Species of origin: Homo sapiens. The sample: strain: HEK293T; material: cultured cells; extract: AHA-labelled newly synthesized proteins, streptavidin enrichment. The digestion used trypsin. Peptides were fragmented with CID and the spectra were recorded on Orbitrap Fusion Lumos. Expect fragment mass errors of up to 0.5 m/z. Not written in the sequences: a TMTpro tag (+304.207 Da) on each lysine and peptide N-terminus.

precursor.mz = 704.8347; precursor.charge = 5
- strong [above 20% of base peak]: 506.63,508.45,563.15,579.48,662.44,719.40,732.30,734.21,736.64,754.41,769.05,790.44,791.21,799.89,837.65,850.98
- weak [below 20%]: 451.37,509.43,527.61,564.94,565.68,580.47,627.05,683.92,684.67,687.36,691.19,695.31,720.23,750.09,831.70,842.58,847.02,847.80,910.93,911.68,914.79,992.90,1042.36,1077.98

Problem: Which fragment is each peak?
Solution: 451.37 (y(1) +K); 508.45 (y(2) +G); 579.48 (y(3) +A); 506.63 (y(4)^2 +K); 563.15 (y(5)^2 +L); 627.05 (y(6)^2 +Q); 769.05 (y(9)^2 +VAN); 850.98 (y(10)^2 +Y); 914.79 (y(11)^2 +Q); 734.21 (b(8)^2); 847.02 (b(10)^2 +LL); 992.90 (b(12)^2 +QY); 1042.36 (b(13)^2 +V); 1077.98 (b(14)^2 +A); 509.43 (y(2)+i); 580.47 (y(3)+i)

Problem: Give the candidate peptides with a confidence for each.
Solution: KYPIDLAGLLQYVANQLKAGK
Estimated confidence: 99%